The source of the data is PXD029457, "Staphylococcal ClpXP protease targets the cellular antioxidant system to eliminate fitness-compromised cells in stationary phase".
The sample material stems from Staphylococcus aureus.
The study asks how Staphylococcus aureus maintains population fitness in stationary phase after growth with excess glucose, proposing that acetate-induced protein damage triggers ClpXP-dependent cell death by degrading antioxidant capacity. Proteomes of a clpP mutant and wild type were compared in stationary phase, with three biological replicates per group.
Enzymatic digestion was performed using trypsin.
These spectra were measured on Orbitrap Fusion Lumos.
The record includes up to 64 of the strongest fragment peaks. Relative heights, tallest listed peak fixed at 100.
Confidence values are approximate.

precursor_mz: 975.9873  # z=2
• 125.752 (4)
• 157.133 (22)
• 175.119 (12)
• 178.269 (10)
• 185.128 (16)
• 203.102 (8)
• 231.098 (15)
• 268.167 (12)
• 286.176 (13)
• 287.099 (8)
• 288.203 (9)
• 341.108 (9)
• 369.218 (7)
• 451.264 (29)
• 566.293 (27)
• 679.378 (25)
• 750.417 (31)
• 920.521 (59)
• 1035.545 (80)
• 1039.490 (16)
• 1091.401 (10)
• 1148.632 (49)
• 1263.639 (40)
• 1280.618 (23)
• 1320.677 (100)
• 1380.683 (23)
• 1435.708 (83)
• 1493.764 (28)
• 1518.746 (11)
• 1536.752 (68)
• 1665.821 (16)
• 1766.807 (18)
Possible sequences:
1. ALTETDGDIDK[Acetyl]AIDYLR: very likely
Mods: acetylation on K11; Cleavages seen: 14 of 16; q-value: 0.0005; From protein: Elongation factor Ts (tsf, P64054); Location: 26-42; Order not fixed by the main ion series: A1-L2, G7-D8
Annotation:
m/z 157.133: a2
m/z 175.119: y1
m/z 185.128: b2
m/z 203.102: int. TE-CO
m/z 231.098: int. TE
m/z 268.167: b3-H2O
m/z 286.176: b3
m/z 288.203: y2
m/z 451.264: y3
m/z 566.293: y4
m/z 679.378: y5
m/z 750.417: y6
m/z 920.521: y7
m/z 1035.545: y8
m/z 1148.632: y9
m/z 1320.677: y11
m/z 1435.708: y12
m/z 1518.746: y13-H2O
m/z 1536.752: y13